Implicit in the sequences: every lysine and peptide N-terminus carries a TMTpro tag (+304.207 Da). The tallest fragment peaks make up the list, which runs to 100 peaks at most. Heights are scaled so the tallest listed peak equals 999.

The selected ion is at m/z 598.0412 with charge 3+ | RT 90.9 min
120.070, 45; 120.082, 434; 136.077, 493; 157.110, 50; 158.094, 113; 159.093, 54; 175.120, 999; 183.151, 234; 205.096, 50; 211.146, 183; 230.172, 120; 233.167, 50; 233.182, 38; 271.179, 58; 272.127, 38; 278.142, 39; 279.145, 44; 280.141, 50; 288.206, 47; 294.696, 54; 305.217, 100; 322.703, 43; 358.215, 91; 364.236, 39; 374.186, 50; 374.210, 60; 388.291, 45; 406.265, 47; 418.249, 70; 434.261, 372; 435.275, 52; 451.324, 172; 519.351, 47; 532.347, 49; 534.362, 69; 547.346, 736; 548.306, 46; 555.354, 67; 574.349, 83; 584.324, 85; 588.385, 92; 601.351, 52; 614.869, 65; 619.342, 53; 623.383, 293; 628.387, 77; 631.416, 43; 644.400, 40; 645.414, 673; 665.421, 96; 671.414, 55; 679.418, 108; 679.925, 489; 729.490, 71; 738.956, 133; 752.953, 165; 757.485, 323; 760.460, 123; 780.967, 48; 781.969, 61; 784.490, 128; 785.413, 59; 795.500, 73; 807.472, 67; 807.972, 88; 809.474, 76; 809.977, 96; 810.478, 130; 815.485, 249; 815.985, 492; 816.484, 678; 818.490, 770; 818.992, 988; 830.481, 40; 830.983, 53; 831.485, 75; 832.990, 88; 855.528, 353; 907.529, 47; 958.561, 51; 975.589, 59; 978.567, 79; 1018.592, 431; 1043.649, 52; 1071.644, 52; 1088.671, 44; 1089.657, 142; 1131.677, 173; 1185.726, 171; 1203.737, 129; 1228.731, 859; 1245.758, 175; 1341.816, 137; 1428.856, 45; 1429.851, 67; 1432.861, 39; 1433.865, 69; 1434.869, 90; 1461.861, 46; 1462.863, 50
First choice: ELPLYARPIFLR, 90%
Explained intensity: 56% | Bond coverage: 8 of 11 | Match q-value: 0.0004 | Neutral mass: 1791.102 Da | Order taken from the database: Y5-R7, P8-I9
Assigned peaks: 120.082 (imm F), 136.077 (imm Y), 157.110 (y1-H2O+), 158.094 (y1-NH3+), 175.120 (y1+), 183.151 (int. LP-CO), 211.146 (int. LP), 271.179 (y2-NH3+), 288.206 (y2+), 305.217 (cleaved tag), 358.215 (int. PIF), 374.210 (int. PLY), 406.265 (a1+), 418.249 (y3-NH3+), 434.261 (b1+), 435.275 (y3+), 519.351 (a2+), 547.346 (b2+), 574.349 (b7++), 601.351 (int. PLYAR), 614.869 (y10-NH3++), 623.383 (y10++), 628.387 (y5-NH3+), 644.400 (b3+), 645.414 (y5+), 671.414 (y11-NH3++), 679.418 (b9++), 679.925 (y11++), 729.490 (a4+), 752.953 (b10++), 757.485 (b4+), 784.490 (y6-NH3+), 855.528 (y7-NH3+), 1018.592 (y8-NH3+), 1131.677 (y9-NH3+), 1228.731 (y10-NH3+), 1245.758 (y10+), 1341.816 (y11-NH3+)

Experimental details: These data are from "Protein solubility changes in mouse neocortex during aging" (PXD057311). Source species: Mus musculus. Sample details: run type: fraction series; material: neocortex; fraction: basic pH fraction 30. Cleavage enzyme: trypsin. Fragment spectra were generated by HCD and measured on Orbitrap Exploris 480.